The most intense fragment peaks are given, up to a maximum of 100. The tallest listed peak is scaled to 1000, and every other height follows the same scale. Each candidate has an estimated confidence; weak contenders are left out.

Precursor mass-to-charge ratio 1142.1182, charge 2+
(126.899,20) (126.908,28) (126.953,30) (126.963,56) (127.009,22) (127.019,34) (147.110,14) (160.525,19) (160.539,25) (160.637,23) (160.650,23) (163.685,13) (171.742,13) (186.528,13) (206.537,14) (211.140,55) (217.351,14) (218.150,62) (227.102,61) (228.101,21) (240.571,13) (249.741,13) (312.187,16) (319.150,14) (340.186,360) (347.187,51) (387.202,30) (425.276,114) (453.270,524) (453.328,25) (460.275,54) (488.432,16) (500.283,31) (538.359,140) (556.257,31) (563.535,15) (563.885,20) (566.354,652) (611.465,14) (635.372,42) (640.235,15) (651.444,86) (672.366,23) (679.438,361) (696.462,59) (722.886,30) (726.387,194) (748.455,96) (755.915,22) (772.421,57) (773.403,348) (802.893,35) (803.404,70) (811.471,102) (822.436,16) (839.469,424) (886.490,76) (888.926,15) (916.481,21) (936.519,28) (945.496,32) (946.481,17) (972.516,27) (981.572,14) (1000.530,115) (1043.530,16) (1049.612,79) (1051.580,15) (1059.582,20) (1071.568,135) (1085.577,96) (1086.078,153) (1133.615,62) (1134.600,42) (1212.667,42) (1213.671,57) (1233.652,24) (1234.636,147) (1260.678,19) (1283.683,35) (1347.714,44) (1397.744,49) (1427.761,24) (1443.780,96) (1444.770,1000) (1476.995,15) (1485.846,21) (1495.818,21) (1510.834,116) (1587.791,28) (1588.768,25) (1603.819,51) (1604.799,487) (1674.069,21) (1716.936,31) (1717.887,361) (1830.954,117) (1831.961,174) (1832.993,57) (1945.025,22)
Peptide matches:
#1 IPEIILC[Carbamidomethyl]PIYANLPSELQ[Deamidated]AK (99%)
Modified residues: carbamidomethylation on C7 and deamidation on Q18
Elemental formula: C105H171N23O31S
Calculated monoisotopic mass: 2282.2232 Da
Mass error: -0.6 ppm
Intensity explained: 82%
Backbone bonds with an ion: 16 of 19
Source protein: Pre-mRNA-splicing factor ATP-dependent RNA helicase-like protein cdc28 (cdc28, Q10752)
Protein's organism: Schizosaccharomyces pombe
Residues whose order the peaks leave open: P14-E16, A19-K20
Matched peaks: 1444.770 = y13; 566.354 = b5; 453.270 = b4; 1604.799 = y14; 839.469 = b7; 679.438 = b6; 1717.887 = y15; 340.186 = b3; 773.403 = y7; 726.387 = int. PEIILC[Carbamidomethyl]; 1831.961 = y16 M+1; 1086.078 = y19^2 M+1; 1234.636 = y11; 538.359 = a5; 1071.568 = y10; 1830.954 = y16; 1510.834 = b13; 1000.530 = y9; 425.276 = a4; 811.471 = a7; 1085.577 = y19^2; 651.444 = a6; 1049.612 = b9; 886.490 = y8; 218.150 = y2; 1133.615 = parent-17^2; 227.102 = int. PE; 1213.671 = b10 M+1; 211.140 = b2; 460.275 = y4; 347.187 = y3; 1397.744 = b12; 1347.714 = y12; 1212.667 = b10; 802.893 = y14^2; 556.257 = int. PSELQ[Deamidated]; 722.886 = y13^2; 387.202 = int. ILC[Carbamidomethyl]; 936.519 = b8; 972.516 = y17^2; 672.366 = int. PIYANL; 312.187 = a3

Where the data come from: Derived from Schizosaccharomyces pombe. The sample: strain: h- cwf28-TAP::KanMX4; genotype: Cwf28 C-terminally TAP-tagged; material: tandem affinity purification eluate from cells; treatment: bait: Cwf28-TAP; medium: YE + 5S, 32 °C; extract: tandem affinity purification, tryptic digest. Digested with trypsin. Setup: LTQ Orbitrap Elite, HCD.